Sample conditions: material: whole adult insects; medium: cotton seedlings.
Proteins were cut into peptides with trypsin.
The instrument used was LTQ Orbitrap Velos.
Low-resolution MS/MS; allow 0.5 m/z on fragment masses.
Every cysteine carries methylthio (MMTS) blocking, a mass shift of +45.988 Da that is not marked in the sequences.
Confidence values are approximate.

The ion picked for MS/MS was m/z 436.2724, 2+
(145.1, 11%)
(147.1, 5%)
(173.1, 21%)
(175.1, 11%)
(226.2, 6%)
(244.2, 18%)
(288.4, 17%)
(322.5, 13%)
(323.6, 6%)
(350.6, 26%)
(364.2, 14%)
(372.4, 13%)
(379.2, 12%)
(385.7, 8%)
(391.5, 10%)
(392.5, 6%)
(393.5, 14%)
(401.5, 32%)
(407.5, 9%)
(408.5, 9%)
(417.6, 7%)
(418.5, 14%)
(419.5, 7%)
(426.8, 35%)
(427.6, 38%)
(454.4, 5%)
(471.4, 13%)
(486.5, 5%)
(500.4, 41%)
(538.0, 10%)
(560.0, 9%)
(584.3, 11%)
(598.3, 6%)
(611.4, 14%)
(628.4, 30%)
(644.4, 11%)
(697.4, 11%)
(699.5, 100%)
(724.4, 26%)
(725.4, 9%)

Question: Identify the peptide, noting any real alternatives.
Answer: TAAQVLLR (prob. 0.99)

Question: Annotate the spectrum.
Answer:
y1	175.1
y4	500.4
y5	628.4
y6	699.5
b2	173.1
b3	244.2
b5	471.4
b6	584.3
b7	697.4
y5-NH3	611.4
b3-H2O	226.2
b5-NH3	454.4
a2	145.1
precursor-H2O^2+	427.6

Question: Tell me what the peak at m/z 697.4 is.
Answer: That peak, m/z 697.4, is b7: the first 7 residues (TAAQVLL), charge 1+.